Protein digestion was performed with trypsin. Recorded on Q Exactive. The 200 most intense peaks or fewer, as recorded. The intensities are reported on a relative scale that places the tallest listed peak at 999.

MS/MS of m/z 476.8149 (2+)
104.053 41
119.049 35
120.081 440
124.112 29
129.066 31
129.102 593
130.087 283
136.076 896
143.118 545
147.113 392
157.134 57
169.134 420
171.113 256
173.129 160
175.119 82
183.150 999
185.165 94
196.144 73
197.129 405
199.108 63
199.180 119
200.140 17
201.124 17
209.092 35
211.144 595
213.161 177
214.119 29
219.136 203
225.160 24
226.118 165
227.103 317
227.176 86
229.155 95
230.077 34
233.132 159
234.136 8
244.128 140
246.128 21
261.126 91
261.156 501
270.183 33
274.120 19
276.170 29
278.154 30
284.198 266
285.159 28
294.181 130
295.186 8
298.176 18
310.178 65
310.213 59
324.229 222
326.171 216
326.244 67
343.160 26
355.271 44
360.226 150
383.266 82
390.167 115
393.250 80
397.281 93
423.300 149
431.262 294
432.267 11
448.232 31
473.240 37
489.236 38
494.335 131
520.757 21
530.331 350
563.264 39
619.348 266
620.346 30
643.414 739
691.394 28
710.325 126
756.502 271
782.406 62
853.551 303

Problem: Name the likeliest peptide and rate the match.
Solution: VPIIVAVNK
Match confidence: 99%
Other contenders: n/a

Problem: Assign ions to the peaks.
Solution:
y1-H2O: 129.102
y1-NH3: 130.087
y1: 147.113
a2: 169.134
b2: 197.129
y2-NH3: 244.128
y2: 261.156
internal VAV: 270.183
internal IVA: 284.198
internal AVN: 285.159
b3: 310.213
internal PII: 324.229
internal IIV: 326.244
y3: 360.226
internal IVAV: 383.266
internal IIVA: 397.281
b4: 423.300
y4: 431.262
y4 isotope: 432.267
internal PIIVA: 494.335
y5: 530.331
y6: 643.414
y7: 756.502
y8: 853.551

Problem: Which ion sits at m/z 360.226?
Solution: m/z 360.226 corresponds to y3, i.e. the last 3 residues (VNK), charge 1+.

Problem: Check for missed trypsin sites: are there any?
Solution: Missed cleavages: none.